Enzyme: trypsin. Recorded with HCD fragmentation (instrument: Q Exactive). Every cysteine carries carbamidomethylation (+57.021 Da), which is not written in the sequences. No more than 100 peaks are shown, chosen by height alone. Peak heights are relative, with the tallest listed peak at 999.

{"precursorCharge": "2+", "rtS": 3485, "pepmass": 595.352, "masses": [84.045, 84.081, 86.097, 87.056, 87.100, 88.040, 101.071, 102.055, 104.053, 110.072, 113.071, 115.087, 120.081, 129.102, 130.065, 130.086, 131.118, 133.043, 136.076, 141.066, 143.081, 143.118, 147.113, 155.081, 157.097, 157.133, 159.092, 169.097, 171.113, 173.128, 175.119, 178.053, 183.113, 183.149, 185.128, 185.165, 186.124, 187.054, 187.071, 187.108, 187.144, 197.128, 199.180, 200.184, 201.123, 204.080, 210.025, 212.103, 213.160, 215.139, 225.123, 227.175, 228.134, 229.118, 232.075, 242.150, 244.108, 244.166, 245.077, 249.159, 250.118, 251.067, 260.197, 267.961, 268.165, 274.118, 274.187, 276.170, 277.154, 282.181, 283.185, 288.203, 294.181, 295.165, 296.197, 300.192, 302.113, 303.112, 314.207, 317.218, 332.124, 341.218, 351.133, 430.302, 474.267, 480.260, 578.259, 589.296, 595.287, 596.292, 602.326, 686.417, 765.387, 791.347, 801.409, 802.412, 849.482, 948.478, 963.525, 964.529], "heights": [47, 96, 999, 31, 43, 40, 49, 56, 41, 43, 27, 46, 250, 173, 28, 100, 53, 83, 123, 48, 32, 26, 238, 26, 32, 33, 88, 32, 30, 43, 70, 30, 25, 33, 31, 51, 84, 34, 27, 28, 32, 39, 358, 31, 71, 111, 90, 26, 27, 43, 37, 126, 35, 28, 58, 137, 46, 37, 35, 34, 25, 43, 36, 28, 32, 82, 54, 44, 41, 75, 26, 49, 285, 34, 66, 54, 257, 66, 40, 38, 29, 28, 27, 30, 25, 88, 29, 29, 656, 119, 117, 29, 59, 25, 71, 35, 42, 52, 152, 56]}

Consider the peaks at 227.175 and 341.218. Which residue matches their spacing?
A residue mass of 114.043, that of asparagine (N), matches the observed gap of 114.043.

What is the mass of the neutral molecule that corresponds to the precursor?
The expression (m/z − 1.00728) × 2 evaluates to 1188.689 Da.

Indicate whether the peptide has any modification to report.
No modifications to list.

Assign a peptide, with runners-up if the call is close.
LINYQQLGLK
Match confidence: 0.99

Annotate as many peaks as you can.
84.045 imm. Q-17, 84.081 imm. K-17, 86.097 imm. L/I, 87.056 imm. N, 87.100 imm. L/I isotope, 101.071 imm. Q, 129.102 y1-18, 130.086 y1-17, 136.076 imm. Y, 147.113 y1, 199.180 a2, 200.184 a2 isotope, 227.175 b2, 260.197 y2, 300.192 y3-17, 317.218 y3, 341.218 b3, 430.302 y4, 686.417 y6, 849.482 y7, 963.525 y8, 964.529 y8 isotope

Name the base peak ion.
The ion imm. L/I accounts for m/z 86.097: the immonium ion of leucine or isoleucine.

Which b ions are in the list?
b2 and b3.

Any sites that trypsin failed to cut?
No.